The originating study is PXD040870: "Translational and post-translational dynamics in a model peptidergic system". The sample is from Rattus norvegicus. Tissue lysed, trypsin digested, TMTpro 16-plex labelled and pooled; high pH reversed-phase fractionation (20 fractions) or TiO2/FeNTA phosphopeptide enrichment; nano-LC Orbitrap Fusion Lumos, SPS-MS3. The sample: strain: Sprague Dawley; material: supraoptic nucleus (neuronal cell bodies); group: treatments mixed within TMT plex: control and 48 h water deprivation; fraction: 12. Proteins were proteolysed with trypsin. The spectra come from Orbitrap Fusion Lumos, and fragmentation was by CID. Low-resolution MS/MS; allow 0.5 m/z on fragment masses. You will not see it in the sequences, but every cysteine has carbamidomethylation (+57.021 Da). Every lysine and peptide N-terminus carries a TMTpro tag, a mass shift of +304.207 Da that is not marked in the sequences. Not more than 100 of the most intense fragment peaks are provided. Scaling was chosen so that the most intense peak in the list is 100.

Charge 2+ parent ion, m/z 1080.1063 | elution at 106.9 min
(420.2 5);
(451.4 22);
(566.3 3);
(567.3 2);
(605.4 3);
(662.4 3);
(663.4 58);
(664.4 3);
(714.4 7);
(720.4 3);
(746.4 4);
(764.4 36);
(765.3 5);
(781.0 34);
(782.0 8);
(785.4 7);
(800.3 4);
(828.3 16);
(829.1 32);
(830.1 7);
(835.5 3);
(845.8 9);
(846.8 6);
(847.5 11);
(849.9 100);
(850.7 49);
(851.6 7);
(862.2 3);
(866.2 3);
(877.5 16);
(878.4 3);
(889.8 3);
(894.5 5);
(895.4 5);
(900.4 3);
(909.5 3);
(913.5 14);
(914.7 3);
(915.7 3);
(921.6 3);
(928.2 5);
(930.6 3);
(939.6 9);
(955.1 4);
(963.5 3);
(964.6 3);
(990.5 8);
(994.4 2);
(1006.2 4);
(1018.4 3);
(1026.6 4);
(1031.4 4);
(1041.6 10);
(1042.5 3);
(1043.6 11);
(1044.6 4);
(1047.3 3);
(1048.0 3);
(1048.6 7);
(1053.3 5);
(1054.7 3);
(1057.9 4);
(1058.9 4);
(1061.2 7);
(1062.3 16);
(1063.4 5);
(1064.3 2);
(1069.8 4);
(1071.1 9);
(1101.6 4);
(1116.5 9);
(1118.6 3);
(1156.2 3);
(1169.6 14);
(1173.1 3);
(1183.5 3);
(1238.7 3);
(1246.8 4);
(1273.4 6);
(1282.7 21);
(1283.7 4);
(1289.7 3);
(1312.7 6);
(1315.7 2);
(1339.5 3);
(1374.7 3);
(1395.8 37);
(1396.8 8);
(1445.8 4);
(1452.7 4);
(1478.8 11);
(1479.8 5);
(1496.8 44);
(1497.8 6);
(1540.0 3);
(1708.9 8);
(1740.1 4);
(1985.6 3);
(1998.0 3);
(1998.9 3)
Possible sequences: {"DFFAQQQLLTPDK": "99%"}
Modified residues: only the fixed ones; Precursor error: +2.8 ppm; Bond coverage: 12 of 12; Taxon: Rattus norvegicus; Measured neutral mass: 2158.198 Da
Peak assignments: y1 451.4; y2 566.3; y3 663.4; y4 764.4; y5 877.5; y6 990.5; y7 1118.6; y8 1246.8; y9 1374.7; y10 1445.8; y12 1740.1; b1 420.2; b2 567.3; b3 714.4; b4 785.4; b5 913.5; b6 1041.6; b7 1169.6; b8 1282.7; b9 1395.8; b10 1496.8; b12 1708.9; y4-H2O 746.4; y7-NH3 1101.6; b5-H2O 895.4; b10-H2O 1478.8; precursor-H2O(2+) 1071.1; y3 isotope 664.4; y4 isotope 765.3; y5 isotope 878.4; b5 isotope 914.7; b6 isotope 1042.5; b8 isotope 1283.7; b9 isotope 1396.8; b10 isotope 1497.8